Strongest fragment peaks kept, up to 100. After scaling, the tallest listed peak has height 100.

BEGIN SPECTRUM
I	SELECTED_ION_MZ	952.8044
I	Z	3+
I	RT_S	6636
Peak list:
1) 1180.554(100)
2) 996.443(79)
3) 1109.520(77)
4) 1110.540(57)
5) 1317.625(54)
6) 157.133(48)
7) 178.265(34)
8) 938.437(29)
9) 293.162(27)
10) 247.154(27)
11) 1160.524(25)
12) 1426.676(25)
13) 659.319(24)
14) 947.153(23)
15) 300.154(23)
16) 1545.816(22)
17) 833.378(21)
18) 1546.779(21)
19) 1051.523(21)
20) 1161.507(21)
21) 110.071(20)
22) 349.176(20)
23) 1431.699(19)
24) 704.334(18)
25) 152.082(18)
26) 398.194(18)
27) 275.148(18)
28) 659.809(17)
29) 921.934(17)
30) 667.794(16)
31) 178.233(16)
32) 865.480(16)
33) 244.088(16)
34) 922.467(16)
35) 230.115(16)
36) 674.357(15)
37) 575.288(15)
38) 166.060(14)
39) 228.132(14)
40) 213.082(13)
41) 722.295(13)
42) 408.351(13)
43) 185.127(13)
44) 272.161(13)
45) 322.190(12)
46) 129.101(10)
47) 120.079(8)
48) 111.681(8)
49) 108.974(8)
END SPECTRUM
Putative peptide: unidentified

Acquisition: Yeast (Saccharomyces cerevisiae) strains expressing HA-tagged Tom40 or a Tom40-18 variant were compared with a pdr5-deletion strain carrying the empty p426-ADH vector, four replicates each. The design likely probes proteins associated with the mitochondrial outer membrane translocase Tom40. The sample: organism: Saccharomyces cerevisiae. Digest: trypsin. How were the ions fragmented? By HCD.